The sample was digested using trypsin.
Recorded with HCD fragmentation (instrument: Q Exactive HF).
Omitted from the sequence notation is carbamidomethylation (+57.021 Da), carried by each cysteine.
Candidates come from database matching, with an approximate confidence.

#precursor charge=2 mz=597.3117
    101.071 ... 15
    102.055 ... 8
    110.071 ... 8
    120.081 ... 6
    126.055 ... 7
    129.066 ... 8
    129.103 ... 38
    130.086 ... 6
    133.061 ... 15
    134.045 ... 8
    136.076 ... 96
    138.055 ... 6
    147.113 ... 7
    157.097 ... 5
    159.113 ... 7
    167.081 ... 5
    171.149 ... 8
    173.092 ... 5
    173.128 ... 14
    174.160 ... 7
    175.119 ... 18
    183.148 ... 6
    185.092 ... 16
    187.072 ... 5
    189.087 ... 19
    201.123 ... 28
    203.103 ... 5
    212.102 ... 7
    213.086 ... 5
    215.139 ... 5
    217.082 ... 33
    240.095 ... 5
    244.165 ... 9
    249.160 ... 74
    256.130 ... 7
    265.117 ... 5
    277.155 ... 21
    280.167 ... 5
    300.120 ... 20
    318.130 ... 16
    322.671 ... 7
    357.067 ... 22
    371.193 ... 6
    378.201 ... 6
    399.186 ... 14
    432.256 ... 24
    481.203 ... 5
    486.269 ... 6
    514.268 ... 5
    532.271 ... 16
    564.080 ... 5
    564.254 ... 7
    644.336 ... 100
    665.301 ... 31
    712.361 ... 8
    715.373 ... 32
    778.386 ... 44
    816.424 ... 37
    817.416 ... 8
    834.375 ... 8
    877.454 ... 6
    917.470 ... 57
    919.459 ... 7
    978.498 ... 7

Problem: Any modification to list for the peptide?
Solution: Modifications to report: none.

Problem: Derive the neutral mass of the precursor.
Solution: Evaluating 2 × (m/z − 1.00728) gives 1192.609 Da.

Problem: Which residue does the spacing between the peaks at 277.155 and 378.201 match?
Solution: For a gap of 101.046, the match is threonine (T), with residue mass 101.048.

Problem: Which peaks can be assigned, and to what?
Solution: {"y1 +R": 175.119, "y4 +SVA": 432.256, "y6 +PD": 644.336, "y6^2+": 322.671, "y7 +A": 715.373, "y8 +T": 816.424, "y9 +T": 917.470, "b2 +LY": 277.155, "b3 +T": 378.201, "b5-H2O": 532.271, "a2": 249.160, "int. TA": 173.092, "int. PD-CO": 185.092, "int. TT": 203.103, "int. PD": 213.086, "int. YT": 265.117, "int. PDS": 300.120, "int. TTAP": 371.193, "int. PDSV": 399.186, "Y immonium": 136.076}

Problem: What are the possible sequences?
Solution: LYTTAPDSVAR, confident, 99%

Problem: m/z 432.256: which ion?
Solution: The signal at m/z 432.256 corresponds to y4, namely the last 4 residues (SVAR), charge 1+.

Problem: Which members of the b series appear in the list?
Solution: b2 and b3.

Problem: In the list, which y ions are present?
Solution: y1, y4, y6, y7, y8 and y9.